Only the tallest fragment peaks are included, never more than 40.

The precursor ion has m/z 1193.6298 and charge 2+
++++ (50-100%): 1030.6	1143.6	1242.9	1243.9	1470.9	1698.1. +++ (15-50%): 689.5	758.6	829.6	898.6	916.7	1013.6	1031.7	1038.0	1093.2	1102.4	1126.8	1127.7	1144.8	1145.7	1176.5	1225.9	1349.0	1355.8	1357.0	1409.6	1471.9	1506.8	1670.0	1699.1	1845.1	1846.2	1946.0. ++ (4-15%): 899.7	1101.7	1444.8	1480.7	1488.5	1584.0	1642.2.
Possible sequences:
* IAQQTFGGLDIVINSAGQMLSSK(+8.01), 99%
Modified residues: a heavy SILAC label on K23; Chemical formula: C97[13C]6H172N26[15N]2O34S; Backbone bonds with an ion: 13 of 22; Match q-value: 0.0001; Precursor neutral mass: 2385.245 Da; Order not fixed by the main ion series: I1-A2, N14-S15, G17-K23
Matched peaks: {"758.6": "y7", "829.6": "y8", "1030.6": "y10", "1143.6": "y11", "1242.9": "y12", "1355.8": "y13", "1470.9": "y14", "1584.0": "y15", "1698.1": "y17", "1845.1": "y18", "1946.0": "y19", "1038.0": "y20 2+", "1101.7": "y21 2+", "689.5": "b6", "1357.0": "b13", "898.6": "y9-H2O or b9-H2O", "916.7": "y9 or b9", "1013.6": "b10-H2O or y10-NH3", "1126.8": "b11-H2O or y11-NH3", "1225.9": "b12-H2O or y12-NH3", "1471.9": "y14 isotope", "1699.1": "y17 isotope", "1846.2": "y18 isotope"}

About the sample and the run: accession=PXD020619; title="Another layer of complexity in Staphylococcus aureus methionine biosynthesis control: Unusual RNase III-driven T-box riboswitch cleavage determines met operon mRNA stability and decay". Sample species: Staphylococcus aureus subsp. aureus str. Newman. The sample: strain: Newman; material: cells; medium: chemically defined medium without methionine; treatment: methionine addition after methionine deprivation; dose: 10 mM methionine. enzyme=trypsin. Fragment masses are of low resolution, good to about 0.5 m/z.